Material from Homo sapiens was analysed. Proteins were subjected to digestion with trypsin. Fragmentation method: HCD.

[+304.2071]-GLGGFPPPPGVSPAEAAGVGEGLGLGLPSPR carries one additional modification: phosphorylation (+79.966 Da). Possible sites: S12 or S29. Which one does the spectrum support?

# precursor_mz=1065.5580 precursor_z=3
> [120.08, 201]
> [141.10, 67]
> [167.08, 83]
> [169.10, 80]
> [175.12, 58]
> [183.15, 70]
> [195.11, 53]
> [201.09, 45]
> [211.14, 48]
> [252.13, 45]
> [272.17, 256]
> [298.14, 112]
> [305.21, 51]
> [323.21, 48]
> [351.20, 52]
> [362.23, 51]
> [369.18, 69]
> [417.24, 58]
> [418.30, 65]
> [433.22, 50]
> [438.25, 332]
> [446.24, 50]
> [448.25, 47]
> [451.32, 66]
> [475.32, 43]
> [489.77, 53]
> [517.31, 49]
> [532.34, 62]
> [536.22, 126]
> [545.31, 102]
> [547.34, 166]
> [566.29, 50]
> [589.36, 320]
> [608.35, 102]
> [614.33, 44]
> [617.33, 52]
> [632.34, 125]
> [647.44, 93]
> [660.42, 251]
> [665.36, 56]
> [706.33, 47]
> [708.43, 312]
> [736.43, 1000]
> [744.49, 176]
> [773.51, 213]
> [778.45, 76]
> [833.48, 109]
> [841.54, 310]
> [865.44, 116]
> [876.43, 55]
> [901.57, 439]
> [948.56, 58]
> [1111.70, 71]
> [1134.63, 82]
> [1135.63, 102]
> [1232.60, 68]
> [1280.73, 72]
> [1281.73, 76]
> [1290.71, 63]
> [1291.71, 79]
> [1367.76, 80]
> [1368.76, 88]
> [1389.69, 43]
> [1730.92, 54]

Take y4 at 536.22, y12 at 1232.60 and b12 at 1367.76: this evidence fits S29 and not S12. Site = S29; peptide = [+304.2071]-GLGGFPPPPGVSPAEAAGVGEGLGLGLPS[+79.9663]PR.

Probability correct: 0.99
Ion assignments: Imm-F = 120.08 | int. PA-CO = 141.10 | int. PA = 169.10 | y1 = 175.12 | int. LP-CO = 183.15 | int. PP = 195.11 | int. AE = 201.09 | int. LP = 211.14 | int. PPG = 252.13 | y2 = 272.17 | int. PAE = 298.14 | whole tag = 305.21 | int. PPGV = 351.20 | b1 = 362.23 | int. PAEA = 369.18 | y4-H3PO4 = 438.25 | int. PPPPG = 446.24 | int. PPPGV = 448.25 | b2 = 475.32 | b3 = 532.34 | y4 = 536.22 | int. PPPPGV = 545.31 | b4 = 589.36 | y6-H3PO4 = 608.35 | y6 = 706.33 | a5 = 708.43 | b5 = 736.43 | y8-H3PO4 = 778.45 | b6 = 833.48 | y8 = 876.43 | y10-H3PO4 = 948.56 | y12 = 1232.60 | b11 = 1280.73 | b11 iso1 = 1281.73 | y14-H3PO4 = 1290.71 | y14-H3PO4 iso1 = 1291.71 | b12 = 1367.76 | b12 iso1 = 1368.76